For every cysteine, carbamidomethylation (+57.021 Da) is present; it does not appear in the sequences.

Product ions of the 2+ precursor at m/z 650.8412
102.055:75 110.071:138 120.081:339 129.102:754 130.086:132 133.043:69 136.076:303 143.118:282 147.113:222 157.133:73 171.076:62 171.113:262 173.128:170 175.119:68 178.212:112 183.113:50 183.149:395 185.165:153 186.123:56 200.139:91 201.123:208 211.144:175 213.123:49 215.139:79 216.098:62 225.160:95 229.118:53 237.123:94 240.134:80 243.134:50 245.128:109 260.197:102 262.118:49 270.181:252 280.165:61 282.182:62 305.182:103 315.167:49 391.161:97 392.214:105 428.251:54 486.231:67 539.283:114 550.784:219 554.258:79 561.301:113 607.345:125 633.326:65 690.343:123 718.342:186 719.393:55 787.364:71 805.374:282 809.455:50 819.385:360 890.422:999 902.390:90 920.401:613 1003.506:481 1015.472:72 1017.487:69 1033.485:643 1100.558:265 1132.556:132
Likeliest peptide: not identified

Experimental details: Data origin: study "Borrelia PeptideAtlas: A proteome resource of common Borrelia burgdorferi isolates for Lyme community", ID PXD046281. Species: Borreliella burgdorferi. Conditions of this sample: run type: fraction series; strain: B31-5A4; extract: total proteome, high pH reversed-phase fractionation; fraction: fraction 8.